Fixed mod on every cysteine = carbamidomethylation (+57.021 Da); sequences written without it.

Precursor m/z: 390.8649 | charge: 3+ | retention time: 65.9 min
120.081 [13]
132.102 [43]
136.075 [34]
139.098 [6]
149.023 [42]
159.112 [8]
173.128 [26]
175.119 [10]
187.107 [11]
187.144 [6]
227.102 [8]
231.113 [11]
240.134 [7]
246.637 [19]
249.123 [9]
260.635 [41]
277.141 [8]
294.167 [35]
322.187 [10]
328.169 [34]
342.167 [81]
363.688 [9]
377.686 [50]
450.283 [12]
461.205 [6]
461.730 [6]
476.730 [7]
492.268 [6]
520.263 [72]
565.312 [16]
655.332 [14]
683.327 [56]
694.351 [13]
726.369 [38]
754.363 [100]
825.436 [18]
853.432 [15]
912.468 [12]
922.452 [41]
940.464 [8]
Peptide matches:
- SLEFEDKFR (prob. 0.90)
PTMs: none | Theoretical neutral mass: 1169.5717 Da | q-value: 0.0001 | Organism: Mycobacterium tuberculosis | Measured neutral mass: 1169.573 Da
Annotation: 173.128: a2 | 565.312: y4 | 120.081: F immonium | 694.351: y5 | 450.283: y3 | 322.187: y2 | 175.119: y1 | 476.730: y7-H2O(2+)

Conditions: Sample source (organism): Mycobacterium tuberculosis H37Rv. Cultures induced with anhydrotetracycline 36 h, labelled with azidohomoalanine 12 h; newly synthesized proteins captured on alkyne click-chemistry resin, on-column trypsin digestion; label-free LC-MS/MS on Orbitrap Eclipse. The peptides come from proteins digested with trypsin. Instrument = Orbitrap Eclipse.